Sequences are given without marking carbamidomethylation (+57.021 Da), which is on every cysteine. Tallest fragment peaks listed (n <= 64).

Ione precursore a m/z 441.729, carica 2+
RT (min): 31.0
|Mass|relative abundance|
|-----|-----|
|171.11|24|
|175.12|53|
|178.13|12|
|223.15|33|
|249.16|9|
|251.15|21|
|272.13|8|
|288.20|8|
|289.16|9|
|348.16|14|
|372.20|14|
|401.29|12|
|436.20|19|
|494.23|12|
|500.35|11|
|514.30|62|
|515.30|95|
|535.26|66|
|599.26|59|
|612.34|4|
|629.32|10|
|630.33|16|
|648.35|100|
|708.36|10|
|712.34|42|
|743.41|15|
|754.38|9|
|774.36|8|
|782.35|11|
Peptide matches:
1. AVIYM(+15.99)NR (prob. 0.99)
Modifications: oxidation on M5 | Elemental formula: C38H63N11O11S | Monoisotopic mass: 881.4429 Da | Explained intensity: 53% | Bond coverage: 5 of 6 | Organism: Salmo salar | Measured neutral mass: 881.443 Da | Residues whose order the peaks leave open: A1-V2
Peak identities:
175.12: y1
289.16: y2
436.20: y3
599.26: y4
712.34: y5
171.11: b2
272.13: y2-NH3
372.20: y3-CH4SO
535.26: y4-CH4SO
648.35: y5-CH4SO
348.16: y5-NH3++

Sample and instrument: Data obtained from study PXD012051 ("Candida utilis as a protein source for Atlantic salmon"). The biological source of the sample is Salmo salar. Sample details: material: blood plasma. Peptides were generated by digestion with trypsin. Instrument = Q Exactive.